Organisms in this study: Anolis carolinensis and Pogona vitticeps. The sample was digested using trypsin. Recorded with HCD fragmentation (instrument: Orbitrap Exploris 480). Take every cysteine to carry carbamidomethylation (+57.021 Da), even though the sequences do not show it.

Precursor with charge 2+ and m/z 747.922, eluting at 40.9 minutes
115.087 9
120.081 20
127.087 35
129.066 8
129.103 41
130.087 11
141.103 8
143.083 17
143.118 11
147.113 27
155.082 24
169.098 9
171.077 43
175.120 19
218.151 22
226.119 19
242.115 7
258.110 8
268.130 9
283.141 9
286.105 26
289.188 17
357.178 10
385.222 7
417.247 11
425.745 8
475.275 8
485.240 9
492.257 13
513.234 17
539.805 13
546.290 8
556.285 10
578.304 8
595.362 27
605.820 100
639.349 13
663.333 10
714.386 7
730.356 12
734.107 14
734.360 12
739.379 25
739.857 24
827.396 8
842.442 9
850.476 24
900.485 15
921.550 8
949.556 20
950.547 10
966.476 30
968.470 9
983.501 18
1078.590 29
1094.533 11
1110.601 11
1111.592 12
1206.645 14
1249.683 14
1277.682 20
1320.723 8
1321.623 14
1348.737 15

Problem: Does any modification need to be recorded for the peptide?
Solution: No, none.

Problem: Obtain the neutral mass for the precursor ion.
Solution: Multiplying (m/z − 1.00728) by 2 gives a neutral mass of 1493.829 Da.

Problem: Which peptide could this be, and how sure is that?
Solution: VREPLPSAVEQAAK
Match probability: 99%
Lower-ranked matches: none in contention

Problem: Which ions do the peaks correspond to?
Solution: 129.103 y1-H2O | 130.087 y1-NH3 | 147.113 y1 | 218.151 y2 | 289.188 y3 | 357.178 int VEQ | 385.222 b3 | 417.247 y4 | 425.745 b8^2 | 475.275 b9^2 | 539.805 b10^2 | 546.290 y5 | 595.362 b5 | 639.349 b12^2 | 850.476 b8 | 900.485 y9 | 921.550 a9 | 949.556 b9 | 1078.590 b10 | 1110.601 y11 | 1206.645 b11 | 1277.682 b12 | 1320.723 a13 | 1348.737 b13

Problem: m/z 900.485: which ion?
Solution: The peak at m/z 900.485 comes from y9, that is, the last 9 residues (PSAVEQAAK), charge 1+.

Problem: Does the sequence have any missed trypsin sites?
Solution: 1 left uncut: after R2.

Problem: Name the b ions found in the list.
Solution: b3, b5, b8, b9, b10, b11, b12 and b13.